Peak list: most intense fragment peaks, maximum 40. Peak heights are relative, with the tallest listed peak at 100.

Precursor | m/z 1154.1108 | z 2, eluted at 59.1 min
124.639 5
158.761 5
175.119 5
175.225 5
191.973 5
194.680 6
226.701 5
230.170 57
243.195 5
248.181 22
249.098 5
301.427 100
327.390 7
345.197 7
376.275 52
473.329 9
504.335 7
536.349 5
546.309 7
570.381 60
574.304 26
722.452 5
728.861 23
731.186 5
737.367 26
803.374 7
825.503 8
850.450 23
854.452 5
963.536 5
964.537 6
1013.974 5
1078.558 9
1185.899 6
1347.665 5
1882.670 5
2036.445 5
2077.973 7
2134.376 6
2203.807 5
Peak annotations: y1 (376.275), y2 (473.329), y3 (570.381), y6 (825.503), b3 (574.304), b4 (737.367), b5 (850.450), b6 (963.536), b7 (1078.558), b10-64 (1347.665), a3 (546.309), tag ion (230.170), b6 13C (964.537)
Top candidate: [TMT6plex]-SQEYLLDEGM[Oxidation]APGTPPK[TMT6plex] (very likely)
Molecular formula: C96[13C]8H165N21[15N]2O33S | Monoisotopic mass: 2306.1870 Da | Mass error: +8.7 ppm | Share of listed intensity explained: 51% | Cleavages seen: 9 of 16 | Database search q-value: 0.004 | Species: Mus musculus | Observed mass: 2306.207 Da | Residues the ladder does not order: S1-E3, E8-A11, P12-T14

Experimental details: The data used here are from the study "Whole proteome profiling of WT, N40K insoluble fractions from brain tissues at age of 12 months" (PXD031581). Source species: Mus musculus. Sample conditions: run type: fraction series; material: hippocampus; time: 12 months of age; extract: RIPA-insoluble fraction (8 M urea, 2% SDS); tmt mix: wild type and N40K transgenic; fraction: 30. The protease used was trypsin. Fragmentation by HCD; spectra measured on Q Exactive HF.